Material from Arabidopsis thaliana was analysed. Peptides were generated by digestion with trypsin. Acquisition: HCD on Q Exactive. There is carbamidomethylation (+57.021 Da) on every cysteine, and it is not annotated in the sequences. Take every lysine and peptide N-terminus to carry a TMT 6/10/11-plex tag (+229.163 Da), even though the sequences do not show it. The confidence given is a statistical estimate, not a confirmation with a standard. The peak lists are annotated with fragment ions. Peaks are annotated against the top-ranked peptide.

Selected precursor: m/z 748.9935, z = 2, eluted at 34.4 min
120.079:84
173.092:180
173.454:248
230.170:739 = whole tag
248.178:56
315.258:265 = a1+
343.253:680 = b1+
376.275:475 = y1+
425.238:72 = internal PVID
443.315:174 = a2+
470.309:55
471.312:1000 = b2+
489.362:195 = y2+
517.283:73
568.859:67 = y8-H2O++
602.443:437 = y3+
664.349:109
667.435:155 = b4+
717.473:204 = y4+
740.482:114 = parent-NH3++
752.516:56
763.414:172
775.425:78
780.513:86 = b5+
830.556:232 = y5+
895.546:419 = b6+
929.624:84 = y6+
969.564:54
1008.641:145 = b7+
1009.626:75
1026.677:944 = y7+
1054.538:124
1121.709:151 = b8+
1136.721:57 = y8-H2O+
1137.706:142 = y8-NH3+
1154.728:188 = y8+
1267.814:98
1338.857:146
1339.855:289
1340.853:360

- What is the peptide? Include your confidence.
  LQPVIDLLK (0.99)

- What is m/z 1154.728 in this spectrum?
  m/z 1154.728 is labelled y8+, which refers to the last 8 residues (QPVIDLLK), charge 1+.

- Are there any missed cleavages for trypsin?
  Zero missed sites.